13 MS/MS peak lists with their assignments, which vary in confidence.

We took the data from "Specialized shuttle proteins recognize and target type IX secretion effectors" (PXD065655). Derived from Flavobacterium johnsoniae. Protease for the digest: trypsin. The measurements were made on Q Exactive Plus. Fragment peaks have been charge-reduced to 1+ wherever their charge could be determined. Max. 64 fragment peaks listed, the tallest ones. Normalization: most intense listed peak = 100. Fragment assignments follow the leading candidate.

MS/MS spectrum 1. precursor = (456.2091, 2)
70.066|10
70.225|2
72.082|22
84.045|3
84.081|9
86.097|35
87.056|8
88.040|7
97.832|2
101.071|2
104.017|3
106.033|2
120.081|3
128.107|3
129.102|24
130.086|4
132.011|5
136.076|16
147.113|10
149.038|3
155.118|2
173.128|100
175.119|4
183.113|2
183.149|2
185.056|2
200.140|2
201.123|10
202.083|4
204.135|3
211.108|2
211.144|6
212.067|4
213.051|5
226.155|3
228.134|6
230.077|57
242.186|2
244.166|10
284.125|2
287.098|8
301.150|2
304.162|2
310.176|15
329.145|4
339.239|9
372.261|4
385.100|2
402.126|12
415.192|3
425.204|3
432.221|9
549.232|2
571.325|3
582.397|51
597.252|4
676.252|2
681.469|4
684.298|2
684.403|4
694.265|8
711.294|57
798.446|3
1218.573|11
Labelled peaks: 147.113 [y1], 310.176 [y2], 425.204 [y3], 597.252 [y4], 711.294 [y5], 201.123 [b2], 129.102 [y1-H2O], 130.086 [y1-NH3], 694.265 [y5-NH3], 183.113 [b2-H2O], 173.128 [a2], 200.140 [int IN-CO], 228.134 [int IN], 287.098 [int ND(cam)], 402.126 [int ND(cam)D], 84.081 [immonium K-NH3], 86.097 [immonium L/I], 87.056 [immonium N], 88.040 [immonium D], 136.076 [immonium Y]
Sequence: SIND(cam)DYK
Match confidence: medium, 70%

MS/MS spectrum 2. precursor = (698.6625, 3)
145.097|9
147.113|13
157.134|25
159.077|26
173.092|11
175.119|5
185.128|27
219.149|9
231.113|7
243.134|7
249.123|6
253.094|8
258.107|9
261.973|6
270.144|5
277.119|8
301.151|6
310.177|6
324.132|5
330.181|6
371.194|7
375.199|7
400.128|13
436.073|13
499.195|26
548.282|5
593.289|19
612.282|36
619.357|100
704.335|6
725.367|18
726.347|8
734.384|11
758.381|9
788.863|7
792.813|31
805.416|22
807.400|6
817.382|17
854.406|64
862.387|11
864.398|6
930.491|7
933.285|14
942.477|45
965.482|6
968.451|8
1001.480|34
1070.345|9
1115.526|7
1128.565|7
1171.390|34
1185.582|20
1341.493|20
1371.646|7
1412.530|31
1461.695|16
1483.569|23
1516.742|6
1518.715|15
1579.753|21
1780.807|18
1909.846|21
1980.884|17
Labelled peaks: 175.119 [y1], 619.357 [y5], 310.177 [y5 2+], 734.384 [y6], 805.416 [y7], 942.477 [y8], 1128.565 [y9], 1185.582 [y10], 593.289 [y10 2+], 1461.695 [y12], 788.863 [y13 2+], 862.387 [y14 2+], 1909.846 [y15], 1980.884 [y16], 185.128 [b2], 371.194 [b3], 157.134 [a2], 324.132 [int HAD]
Sequence: LAE(cam)FDFEGWHADPYIAR
Match confidence: medium, 70%

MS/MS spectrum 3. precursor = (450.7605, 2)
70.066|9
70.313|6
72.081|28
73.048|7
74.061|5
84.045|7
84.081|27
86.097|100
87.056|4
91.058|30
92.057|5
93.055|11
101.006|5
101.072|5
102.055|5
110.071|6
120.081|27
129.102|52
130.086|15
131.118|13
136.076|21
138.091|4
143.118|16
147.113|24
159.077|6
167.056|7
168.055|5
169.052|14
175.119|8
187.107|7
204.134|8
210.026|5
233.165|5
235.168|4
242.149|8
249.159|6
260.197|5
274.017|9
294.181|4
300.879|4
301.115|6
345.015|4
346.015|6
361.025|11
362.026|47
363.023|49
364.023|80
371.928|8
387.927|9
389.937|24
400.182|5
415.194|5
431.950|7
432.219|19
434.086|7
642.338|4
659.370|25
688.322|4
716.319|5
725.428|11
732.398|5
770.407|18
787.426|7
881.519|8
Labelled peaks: 147.113 [y1], 260.197 [y2], 659.370 [y5], 787.426 [y6], 242.149 [b2], 129.102 [y1-H2O], 130.086 [y1-NH3], 642.338 [y5-NH3], 770.407 [y6-NH3], 400.182 [int NE(cam)V], 72.081 [immonium V], 84.045 [immonium Q-NH3], 84.081 [immonium K-NH3], 86.097 [immonium L/I], 87.056 [immonium N], 101.072 [immonium Q]
Sequence: LQNE(cam)VLK
Match confidence: low, 60%

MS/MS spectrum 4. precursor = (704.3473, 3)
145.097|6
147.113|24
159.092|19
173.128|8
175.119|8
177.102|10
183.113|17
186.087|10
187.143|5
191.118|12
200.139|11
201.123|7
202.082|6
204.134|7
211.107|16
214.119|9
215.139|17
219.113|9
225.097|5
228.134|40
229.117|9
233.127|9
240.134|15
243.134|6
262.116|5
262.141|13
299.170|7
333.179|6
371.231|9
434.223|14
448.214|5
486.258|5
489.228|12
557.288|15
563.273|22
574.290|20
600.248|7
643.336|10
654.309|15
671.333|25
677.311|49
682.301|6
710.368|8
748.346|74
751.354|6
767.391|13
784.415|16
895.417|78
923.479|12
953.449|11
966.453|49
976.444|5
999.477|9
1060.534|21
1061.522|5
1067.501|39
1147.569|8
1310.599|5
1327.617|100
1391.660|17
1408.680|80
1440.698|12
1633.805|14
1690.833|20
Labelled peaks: 147.113 [y1], 563.273 [y5], 677.311 [y6], 748.346 [y7], 895.417 [y8], 448.214 [y8 2+], 966.453 [y9], 1067.501 [y10], 1327.617 [y12], 1440.698 [y13], 999.477 [y18 2+], 228.134 [b2], 299.170 [b3], 671.333 [b6], 784.415 [b7], 1310.599 [y12-NH3], 211.107 [b2-NH3], 654.309 [b6-NH3], 767.391 [b7-NH3], 200.139 [a2], 186.087 [int NA], 191.118 [int AF-CO], 202.082 [int NS], 219.113 [int AF], 371.231 [int EKL], 486.258 [int DEKL]
Sequence: INADEKLPYTAFANSDS(fo)VK
Match confidence: low, 45%
Could also be: INADEKLPYTAFANS(fo)DSVK (low, 45%)

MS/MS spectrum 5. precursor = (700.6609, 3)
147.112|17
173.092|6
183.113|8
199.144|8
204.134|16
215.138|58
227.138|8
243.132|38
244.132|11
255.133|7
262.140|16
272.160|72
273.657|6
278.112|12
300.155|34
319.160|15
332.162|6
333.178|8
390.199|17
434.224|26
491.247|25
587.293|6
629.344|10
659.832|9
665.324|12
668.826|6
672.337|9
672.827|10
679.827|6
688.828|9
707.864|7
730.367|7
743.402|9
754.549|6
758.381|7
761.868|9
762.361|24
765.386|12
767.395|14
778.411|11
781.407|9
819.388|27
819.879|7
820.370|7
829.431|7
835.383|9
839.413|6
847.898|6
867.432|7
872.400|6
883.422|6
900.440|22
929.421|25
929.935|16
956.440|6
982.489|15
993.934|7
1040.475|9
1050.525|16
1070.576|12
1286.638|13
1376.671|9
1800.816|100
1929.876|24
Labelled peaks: 147.112 [y1], 262.140 [y2], 819.879 [y13 2+], 1929.876 [y15], 993.934 [y16 2+], 982.489 [b8], 244.132 [y2-H2O], 956.440 [y15-H2O 2+]
Sequence: LGYQKYQTDGPTWE(cam)NDK
Match confidence: very low, 15%
Could also be: LGYQKYQTD(cam)GPTWENDK (very low, 15%); LGYQKYQTDGPTWEND(cam)K (very low, 5%)

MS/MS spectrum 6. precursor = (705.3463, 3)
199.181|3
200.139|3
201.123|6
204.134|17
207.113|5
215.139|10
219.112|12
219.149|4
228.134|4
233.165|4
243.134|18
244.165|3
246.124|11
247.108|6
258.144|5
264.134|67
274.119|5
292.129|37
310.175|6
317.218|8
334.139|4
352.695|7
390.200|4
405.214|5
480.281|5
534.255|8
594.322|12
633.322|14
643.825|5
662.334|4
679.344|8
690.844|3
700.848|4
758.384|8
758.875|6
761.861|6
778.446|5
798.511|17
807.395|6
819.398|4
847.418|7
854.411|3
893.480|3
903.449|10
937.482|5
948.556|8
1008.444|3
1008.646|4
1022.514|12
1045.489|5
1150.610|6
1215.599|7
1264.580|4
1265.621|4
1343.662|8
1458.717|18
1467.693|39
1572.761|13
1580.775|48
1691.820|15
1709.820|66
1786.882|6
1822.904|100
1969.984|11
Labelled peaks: 204.134 [y2], 317.218 [y3], 480.281 [y4], 594.322 [y5], 778.446 [y7], 893.480 [y8], 1022.514 [y9], 1150.610 [y10], 633.322 [y11 2+], 1467.693 [y13], 1580.775 [y14], 1709.820 [y15], 1822.904 [y16], 1969.984 [y17], 292.129 [b2], 405.214 [b3], 534.255 [b4], 1691.820 [y15-H2O], 903.449 [y16-NH3 2+], 274.119 [b2-H2O], 264.134 [a2], 200.139 [int IN-CO], 201.123 [int IS], 215.139 [int IE-CO], 228.134 [int IN], 243.134 [int IE], 258.144 [int KE], 390.200 [int FIE]
Sequence: (cam)-SFIEISDDKEDAINYLGK
Match confidence: fairly high, 90%
Backbone bonds with an ion: 14 of 17

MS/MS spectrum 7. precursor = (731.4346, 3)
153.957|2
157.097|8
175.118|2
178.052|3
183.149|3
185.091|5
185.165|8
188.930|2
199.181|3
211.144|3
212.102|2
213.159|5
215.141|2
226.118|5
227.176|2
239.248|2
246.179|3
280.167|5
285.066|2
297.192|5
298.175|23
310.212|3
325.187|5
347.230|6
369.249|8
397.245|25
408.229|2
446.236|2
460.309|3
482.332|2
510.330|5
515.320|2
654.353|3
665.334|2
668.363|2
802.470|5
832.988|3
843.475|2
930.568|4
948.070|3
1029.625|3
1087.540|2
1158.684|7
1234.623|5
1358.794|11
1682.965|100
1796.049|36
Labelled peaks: 246.179 [y2], 347.230 [y3], 460.309 [y4], 802.470 [y7], 930.568 [y8], 1029.625 [y9], 515.320 [y9 2+], 1158.684 [y10], 1358.794 [y12], 1682.965 [y16], 1796.049 [y17], 948.070 [y18 2+], 185.091 [b2], 298.175 [b3], 397.245 [b4], 510.330 [b5], 832.988 [y16-H2O 2+], 280.167 [b3-H2O], 157.097 [a2], 369.249 [a4], 482.332 [a5], 183.149 [int PI-CO], 185.165 [int IV-CO], 199.181 [int II-CO], 211.144 [int PI], 213.159 [int IV], 215.141 [int IT], 226.118 [int PAG], 227.176 [int II], 310.212 [int PIV], 325.187 [int PAGV]
Sequence: SPIVIPAGVTVEVKD(cam)GIITVK
Match confidence: medium, 70%

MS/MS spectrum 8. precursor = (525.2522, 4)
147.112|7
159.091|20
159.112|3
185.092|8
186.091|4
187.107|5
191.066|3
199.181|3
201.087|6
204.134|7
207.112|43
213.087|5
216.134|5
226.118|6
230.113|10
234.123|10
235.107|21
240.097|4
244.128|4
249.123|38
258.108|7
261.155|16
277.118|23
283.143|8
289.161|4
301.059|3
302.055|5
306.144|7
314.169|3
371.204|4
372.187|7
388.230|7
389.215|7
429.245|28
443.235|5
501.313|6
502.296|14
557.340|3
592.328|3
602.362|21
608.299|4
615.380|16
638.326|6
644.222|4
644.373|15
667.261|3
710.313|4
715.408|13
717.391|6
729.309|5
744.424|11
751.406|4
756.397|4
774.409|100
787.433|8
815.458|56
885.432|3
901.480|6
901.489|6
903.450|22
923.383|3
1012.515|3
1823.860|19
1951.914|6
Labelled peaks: 147.112 [y1], 261.155 [y2], 429.245 [y4], 557.340 [y5], 644.373 [y6], 715.408 [y7], 901.489 [y8], 885.432 [y14 2+], 201.087 [b2], 244.128 [y2-NH3], 1012.515 [y9-H2O], 159.091 [immonium W]
Sequence: AEQE(cam)DKFYEWASKPANK
Match confidence: very low, 20%
Could also be: (cam)-AEQEDKFYEWASKPANK (very low, 20%); AE(cam)QEDKFYEWASKPANK (very low, 15%); AEQED(cam)KFYEWASKPANK (very low, 10%)

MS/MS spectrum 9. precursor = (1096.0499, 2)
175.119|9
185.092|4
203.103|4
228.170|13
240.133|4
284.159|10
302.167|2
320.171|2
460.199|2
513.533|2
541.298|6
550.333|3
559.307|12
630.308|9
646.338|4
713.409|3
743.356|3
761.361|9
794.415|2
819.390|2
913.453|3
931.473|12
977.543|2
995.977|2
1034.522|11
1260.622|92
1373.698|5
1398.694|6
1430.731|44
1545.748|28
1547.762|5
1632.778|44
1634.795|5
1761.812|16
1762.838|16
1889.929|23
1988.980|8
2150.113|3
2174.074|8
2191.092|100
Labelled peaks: 175.119 [y1], 550.333 [y4], 713.409 [y5], 1034.522 [y8], 1260.622 [y10], 1373.698 [y11], 1430.731 [y12], 1545.748 [y13], 1632.778 [y14], 1761.812 [y15], 1889.929 [y16], 1988.980 [y17], 203.103 [b2], 302.167 [b3], 559.307 [b5], 646.338 [b6], 761.361 [b7], 931.473 [b9], 185.092 [b2-H2O], 284.159 [b3-H2O], 541.298 [b5-H2O], 743.356 [b7-H2O], 913.453 [b9-H2O], 2191.092 [p], 228.170 [int VK], 460.199 [int KESN(deam)]
Sequence: TTVKESN(deam)GLPEGTYYYIVR
Match confidence: high, 99%
Backbone bonds with an ion: 12 of 18
Protein match: Conserved repeat domain protein (Fjoh_3952, A5FCV7)

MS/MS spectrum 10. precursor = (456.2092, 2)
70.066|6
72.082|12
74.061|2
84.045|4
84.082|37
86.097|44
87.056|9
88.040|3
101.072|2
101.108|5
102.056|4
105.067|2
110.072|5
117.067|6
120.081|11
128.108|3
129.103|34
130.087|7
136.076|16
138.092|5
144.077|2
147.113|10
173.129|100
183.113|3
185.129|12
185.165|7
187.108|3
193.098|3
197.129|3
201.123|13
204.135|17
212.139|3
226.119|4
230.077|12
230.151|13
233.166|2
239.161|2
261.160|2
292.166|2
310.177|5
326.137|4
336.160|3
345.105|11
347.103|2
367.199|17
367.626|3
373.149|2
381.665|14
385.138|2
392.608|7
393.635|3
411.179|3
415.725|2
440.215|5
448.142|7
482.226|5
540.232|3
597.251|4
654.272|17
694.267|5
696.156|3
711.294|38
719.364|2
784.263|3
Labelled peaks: 147.113 [y1], 310.177 [y2], 482.226 [y3], 597.251 [y4], 711.294 [y5], 201.123 [b2], 129.103 [y1-H2O], 130.087 [y1-NH3], 292.166 [y2-H2O], 694.267 [y5-NH3], 183.113 [b2-H2O], 173.129 [a2], 230.077 [int ND], 84.082 [immonium K-NH3], 86.097 [immonium L/I], 87.056 [immonium N], 88.040 [immonium D], 101.108 [immonium K], 136.076 [immonium Y]
Sequence: SINDD(cam)YK
Match confidence: medium, 70%

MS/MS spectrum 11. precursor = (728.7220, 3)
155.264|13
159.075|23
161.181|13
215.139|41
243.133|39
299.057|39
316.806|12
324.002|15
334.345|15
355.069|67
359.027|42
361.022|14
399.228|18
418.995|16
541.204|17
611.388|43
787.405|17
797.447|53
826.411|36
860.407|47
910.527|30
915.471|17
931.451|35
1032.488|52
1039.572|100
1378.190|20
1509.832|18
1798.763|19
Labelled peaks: 860.407 [y7], 931.451 [y8], 1032.488 [y9], 399.228 [b3], 611.388 [b5], 797.447 [b6], 910.527 [b7], 1039.572 [b8], 215.139 [int IT], 243.133 [int IE]
Sequence: RIELVE(cam)LEITADNNEQIK
Match confidence: low, 40%

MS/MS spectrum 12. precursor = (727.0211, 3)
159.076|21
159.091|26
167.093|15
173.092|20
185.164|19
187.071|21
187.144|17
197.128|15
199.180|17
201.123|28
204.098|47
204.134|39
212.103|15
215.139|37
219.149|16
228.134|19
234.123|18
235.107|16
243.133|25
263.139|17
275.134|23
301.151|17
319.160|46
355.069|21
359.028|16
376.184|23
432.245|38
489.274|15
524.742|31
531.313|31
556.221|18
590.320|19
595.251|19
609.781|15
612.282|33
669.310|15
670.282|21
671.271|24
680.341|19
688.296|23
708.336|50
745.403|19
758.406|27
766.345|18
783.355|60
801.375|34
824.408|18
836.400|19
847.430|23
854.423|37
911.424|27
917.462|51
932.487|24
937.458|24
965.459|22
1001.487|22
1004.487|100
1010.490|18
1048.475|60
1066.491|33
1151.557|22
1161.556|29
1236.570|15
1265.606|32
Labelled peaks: 204.134 [y2], 319.160 [y3], 432.245 [y4], 531.313 [y5], 745.403 [y7], 917.462 [y8], 1004.487 [y9], 1151.557 [y10], 1265.606 [y11], 159.076 [b2], 688.296 [b7], 801.375 [b8], 301.151 [y3-H2O], 212.103 [b3-H2O], 670.282 [b7-H2O], 783.355 [b8-H2O], 1010.490 [b10-H2O]
Sequence: TGANENTIINFSD(cam)DVVIDGK
Match confidence: medium, 70%
Could also be: TGANENTIINFSDD(cam)VVIDGK (very low, 5%)

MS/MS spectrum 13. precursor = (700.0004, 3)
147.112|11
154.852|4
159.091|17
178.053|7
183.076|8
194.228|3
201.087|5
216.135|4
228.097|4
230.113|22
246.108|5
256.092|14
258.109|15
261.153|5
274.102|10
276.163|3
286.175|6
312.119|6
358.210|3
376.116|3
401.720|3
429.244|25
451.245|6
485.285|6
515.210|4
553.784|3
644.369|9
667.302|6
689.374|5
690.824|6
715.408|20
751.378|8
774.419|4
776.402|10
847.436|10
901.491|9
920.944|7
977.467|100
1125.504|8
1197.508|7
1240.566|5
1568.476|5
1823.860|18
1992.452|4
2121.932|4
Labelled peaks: 147.112 [y1], 261.153 [y2], 429.244 [y4], 644.369 [y6], 715.408 [y7], 358.210 [y7 2+], 901.491 [y8], 451.245 [y8 2+], 920.944 [y15 2+], 258.109 [b2], 515.210 [b4], 1197.508 [b9], 1823.860 [y15-NH3], 230.113 [a2], 159.091 [immonium W]
Sequence: AE(cam)QEDKFYEWASKPANK
Match confidence: very low, 35%
Could also be: (cam)-AEQEDKFYEWASKPANK (very low, 35%)